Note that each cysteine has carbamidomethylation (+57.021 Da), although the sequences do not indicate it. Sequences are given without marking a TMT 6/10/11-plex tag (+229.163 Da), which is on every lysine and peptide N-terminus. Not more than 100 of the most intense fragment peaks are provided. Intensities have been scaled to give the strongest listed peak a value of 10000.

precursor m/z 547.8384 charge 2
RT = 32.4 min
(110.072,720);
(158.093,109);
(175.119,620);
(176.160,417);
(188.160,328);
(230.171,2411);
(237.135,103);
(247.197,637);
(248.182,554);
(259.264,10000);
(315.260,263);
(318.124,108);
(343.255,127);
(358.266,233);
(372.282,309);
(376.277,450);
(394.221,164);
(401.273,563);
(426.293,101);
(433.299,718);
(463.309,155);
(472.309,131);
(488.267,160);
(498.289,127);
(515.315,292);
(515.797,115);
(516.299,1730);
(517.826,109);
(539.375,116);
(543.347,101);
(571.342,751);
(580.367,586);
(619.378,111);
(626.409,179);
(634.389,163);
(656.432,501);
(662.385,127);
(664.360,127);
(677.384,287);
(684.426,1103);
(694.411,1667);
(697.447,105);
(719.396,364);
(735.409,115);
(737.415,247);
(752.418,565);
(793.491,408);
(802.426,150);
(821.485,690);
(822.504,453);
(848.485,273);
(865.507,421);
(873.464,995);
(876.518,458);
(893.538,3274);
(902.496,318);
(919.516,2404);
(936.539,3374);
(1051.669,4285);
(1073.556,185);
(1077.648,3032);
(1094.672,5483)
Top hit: IGGNLHVR, 0.90
Calculated monoisotopic mass: 1093.6559 Da
Matched intensity: 26%
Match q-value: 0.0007
Source protein: Protein-arginine kinase activator protein (mcsA, P37569)
Protein positions: 132-139
Protein's organism: Bacillus subtilis
Annotated peaks: 1094.672: p, 230.171: cleaved tag, 684.426: b5, 571.342: b4, 110.072: imm H, 821.485: b6, 175.119: y1, 752.418: y7, 656.432: a5, 793.491: a6, 372.282: a2, 315.260: a1, 394.221: y3-NH3, 343.255: b1, 158.093: y1-NH3, 543.347: a4

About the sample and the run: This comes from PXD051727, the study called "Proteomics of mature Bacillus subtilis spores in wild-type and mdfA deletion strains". The origin of the sample is Bacillus subtilis PY79. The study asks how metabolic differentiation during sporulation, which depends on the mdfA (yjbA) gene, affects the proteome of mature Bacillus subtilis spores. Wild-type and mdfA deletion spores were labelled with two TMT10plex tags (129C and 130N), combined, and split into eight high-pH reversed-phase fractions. Recorded for this sample: strain: PY79; material: mature spores; extract: high pH reversed-phase peptide fraction; fraction: 6. Proteolytic enzyme: trypsin. MS/MS acquired on Orbitrap Fusion.